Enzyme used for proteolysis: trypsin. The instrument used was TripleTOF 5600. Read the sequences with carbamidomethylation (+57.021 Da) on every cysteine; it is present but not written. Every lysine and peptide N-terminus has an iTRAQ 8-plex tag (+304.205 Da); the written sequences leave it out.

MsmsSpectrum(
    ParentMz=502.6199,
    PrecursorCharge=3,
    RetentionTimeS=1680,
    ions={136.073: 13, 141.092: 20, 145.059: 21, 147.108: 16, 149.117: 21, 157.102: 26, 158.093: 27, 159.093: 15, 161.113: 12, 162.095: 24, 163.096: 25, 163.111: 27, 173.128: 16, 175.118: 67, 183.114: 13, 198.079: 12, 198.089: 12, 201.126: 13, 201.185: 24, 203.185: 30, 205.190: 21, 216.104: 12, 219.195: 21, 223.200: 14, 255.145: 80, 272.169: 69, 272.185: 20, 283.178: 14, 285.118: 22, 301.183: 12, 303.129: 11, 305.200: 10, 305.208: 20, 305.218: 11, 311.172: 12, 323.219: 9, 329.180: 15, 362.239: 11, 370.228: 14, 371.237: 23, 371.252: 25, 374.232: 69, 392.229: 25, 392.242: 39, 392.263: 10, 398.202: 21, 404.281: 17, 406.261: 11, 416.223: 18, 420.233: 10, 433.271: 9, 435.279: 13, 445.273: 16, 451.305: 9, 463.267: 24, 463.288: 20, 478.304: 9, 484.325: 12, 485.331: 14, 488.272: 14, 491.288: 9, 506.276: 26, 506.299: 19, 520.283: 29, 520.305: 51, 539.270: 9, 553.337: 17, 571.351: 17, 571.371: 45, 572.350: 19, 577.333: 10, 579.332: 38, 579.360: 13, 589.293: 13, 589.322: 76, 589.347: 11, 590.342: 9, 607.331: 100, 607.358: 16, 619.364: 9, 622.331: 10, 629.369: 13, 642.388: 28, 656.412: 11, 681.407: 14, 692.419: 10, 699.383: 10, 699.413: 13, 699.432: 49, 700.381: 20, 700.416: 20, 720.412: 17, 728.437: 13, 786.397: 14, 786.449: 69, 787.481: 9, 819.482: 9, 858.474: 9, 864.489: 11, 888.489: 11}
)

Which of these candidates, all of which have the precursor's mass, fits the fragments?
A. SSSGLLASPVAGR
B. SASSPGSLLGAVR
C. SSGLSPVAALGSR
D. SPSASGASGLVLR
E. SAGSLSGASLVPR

SAGSLSGASLVPR, choice E.

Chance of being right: 0.99
Peak labels:
  607.331 b4
  255.145 y2-NH3
  589.322 b4-H2O
  272.169 y2
  786.449 y8
  175.118 y1
  520.305 b3
  392.242 b1
  642.388 y6
  158.093 y1-NH3
  371.237 y3
  463.288 b2
  720.412 b5
  571.351 y5
  553.337 y5-H2O
  445.273 b2-H2O
  329.180 AGSL internal
  681.407 y7-H2O
  699.413 y7
  435.279 a2
  484.325 y4
  303.129 SGAS internal
  864.489 b7
  692.419 a5